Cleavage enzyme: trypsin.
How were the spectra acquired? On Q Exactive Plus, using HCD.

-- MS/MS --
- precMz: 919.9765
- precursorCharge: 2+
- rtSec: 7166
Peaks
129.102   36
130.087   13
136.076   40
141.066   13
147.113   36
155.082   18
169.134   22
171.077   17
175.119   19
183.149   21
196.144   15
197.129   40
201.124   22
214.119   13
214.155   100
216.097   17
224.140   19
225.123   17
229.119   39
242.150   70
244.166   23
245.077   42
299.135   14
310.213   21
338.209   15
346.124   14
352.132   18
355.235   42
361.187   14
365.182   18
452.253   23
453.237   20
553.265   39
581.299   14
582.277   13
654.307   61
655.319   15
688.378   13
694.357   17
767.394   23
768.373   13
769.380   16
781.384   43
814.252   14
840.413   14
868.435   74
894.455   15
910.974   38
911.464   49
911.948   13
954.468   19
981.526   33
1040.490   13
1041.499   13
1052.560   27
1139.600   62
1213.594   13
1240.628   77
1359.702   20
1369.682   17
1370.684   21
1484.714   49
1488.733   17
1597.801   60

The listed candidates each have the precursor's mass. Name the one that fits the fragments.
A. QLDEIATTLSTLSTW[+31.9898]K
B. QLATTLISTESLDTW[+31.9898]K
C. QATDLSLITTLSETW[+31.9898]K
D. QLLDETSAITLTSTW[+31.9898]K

Chosen: D (QLLDETSAITLTSTW[+31.9898]K).

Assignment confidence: very likely, 90%
Assignments: y1-18 (129.10), y1-17 (130.09), y1 (147.11), int. LD-28 (201.12), a2 (214.16), b2-18 (224.14), b2-17 (225.12), int. LD (229.12), b2 (242.15), int. DE (245.08), b3-17 (338.21), int. DET (346.12), b3 (355.24), y2 (365.18), b4-18 (452.25), b4-17 (453.24), y4 (553.27), b5-18 (581.30), b5-17 (582.28), y5 (654.31), y6 (767.39), b7-18 (769.38), b8-18 (840.41), y7 (868.44), parent-18(2+) (910.97), parent-17(2+) (911.46), b9-17 (954.47), y8 (981.53), y9 (1052.56), y10 (1139.60), y11 (1240.63), y12 (1369.68), y12 M+1 (1370.68), y13 (1484.71), y14 (1597.80)